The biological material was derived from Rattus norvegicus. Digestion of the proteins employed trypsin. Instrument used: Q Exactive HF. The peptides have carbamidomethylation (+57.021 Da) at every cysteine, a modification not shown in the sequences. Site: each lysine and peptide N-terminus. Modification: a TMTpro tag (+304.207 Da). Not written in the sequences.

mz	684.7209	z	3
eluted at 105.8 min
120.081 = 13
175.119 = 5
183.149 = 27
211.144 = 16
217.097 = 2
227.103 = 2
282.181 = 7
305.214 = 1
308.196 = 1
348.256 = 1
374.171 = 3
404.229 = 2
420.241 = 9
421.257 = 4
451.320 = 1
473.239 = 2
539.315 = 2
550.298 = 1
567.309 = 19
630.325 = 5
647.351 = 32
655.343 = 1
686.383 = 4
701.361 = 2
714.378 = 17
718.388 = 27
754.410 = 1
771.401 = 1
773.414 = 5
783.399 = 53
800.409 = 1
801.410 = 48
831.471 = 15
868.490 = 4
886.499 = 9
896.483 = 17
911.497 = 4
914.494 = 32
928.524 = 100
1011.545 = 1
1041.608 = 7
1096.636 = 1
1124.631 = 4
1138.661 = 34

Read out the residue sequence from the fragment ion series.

The uncharged mass of the precursor at m/z 684.7209 (3+) is 2051.141 Da.

y fragments, read from the C-terminus, starting with one water and one proton (19.018):
y1 175.119: +156.101 = R
y3 421.257: +246.138 = possibly F + V (order not shown)
y4 550.298: +129.041 = E
y5 647.351: +97.053 = P
y6 718.388: +71.037 = A
y7 831.471: +113.083 = L/I
y8 928.524: +97.053 = P
y9 1041.608: +113.084 = L/I
y10 1138.661: +97.053 = P
Interval from the last y ion to the full peptide (MH+): 913.49 = an unread stretch

b ladder, read from the N-terminal end, beginning with a proton (1.007):
b1 420.241: +419.234 = D with the terminal +304.21
b2 567.309: +147.068 = F
b3 714.378: +147.069 = F
b4 801.410: +87.032 = S
b5 914.494: +113.084 = L/I
b6 1011.545: +97.051 = P
b7 1124.631: +113.086 = L/I

Reading, N- to C-terminus: DFFSLPLPLAPE<246.138>R (unresolved stretches are given as masses). Leu and Ile weigh the same, so both are written L.

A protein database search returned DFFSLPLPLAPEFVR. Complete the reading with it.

Gap 246.138 -> FV (246.137)
Its calculated mass is 2051.142 Da, and the precursor gives 2051.141.

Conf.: 99%
Fragment ions: 928.524 = y8, 783.399 = b4-18, 801.410 = b4, 1138.661 = y10, 914.494 = b5, 647.351 = y5, 718.388 = y6, 183.149 = int LP-28, 567.309 = b2, 714.378 = b3, 896.483 = b5-18, 211.144 = int LP, 831.471 = y7, 120.081 = Imm-F, 886.499 = a5, 420.241 = b1, 282.181 = int PLA, 1041.608 = y9, 630.325 = y5-17, 175.119 = y1, 773.414 = a4, 686.383 = a3, 911.497 = y8-17, 421.257 = y3, 1124.631 = b7, 374.171 = int PEF, 539.315 = a2, 227.103 = int PE, 701.361 = y6-17, 404.229 = y3-17, 473.239 = int PEFV, 550.298 = y4, 1011.545 = b6, 655.343 = int PLAPEF, 1096.636 = a7, 305.214 = tag ion, 308.196 = int PLP